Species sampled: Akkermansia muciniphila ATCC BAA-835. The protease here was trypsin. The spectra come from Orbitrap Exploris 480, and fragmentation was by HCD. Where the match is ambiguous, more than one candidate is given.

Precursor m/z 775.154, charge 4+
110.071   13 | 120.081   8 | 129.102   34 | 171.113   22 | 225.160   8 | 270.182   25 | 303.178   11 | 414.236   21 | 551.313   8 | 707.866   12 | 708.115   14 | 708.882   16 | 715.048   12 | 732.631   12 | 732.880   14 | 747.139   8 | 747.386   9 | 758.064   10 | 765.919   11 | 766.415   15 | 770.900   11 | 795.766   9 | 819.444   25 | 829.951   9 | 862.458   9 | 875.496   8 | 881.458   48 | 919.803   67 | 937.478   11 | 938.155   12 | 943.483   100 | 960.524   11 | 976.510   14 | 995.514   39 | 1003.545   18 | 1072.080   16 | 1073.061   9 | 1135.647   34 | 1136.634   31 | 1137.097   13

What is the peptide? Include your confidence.
1. LGVADGEALEHSFLNKSVESAQKRVEQR (confidence 0.99)

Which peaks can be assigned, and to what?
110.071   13 Imm-H | 120.081   8 Imm-F | 129.102   34 n/a | 171.113   22 b2 | 225.160   8 n/a | 270.182   25 b3 | 303.178   11 y2 | 414.236   21 n/a | 551.313   8 y9^2 | 707.866   12 y25^4 | 708.115   14 y25^4 13C | 708.882   16 y12^2 | 715.048   12 y18^3 | 732.631   12 y26^4 | 732.880   14 y26^4 13C | 747.139   8 n/a | 747.386   9 n/a | 758.064   10 y19^3 | 765.919   11 n/a | 766.415   15 n/a | 770.900   11 prec-NH3^4 | 795.766   9 y20^3 | 819.444   25 y21^3 | 829.951   9 y14^2 | 862.458   9 y22^3 | 875.496   8 n/a | 881.458   48 y23^3 | 919.803   67 y24^3 | 937.478   11 n/a | 938.155   12 n/a | 943.483   100 y25^3 | 960.524   11 n/a | 976.510   14 y26^3 | 995.514   39 y27^3 | 1003.545   18 y17^2 | 1072.080   16 y18^2 | 1073.061   9 n/a | 1135.647   34 n/a | 1136.634   31 n/a | 1137.097   13 n/a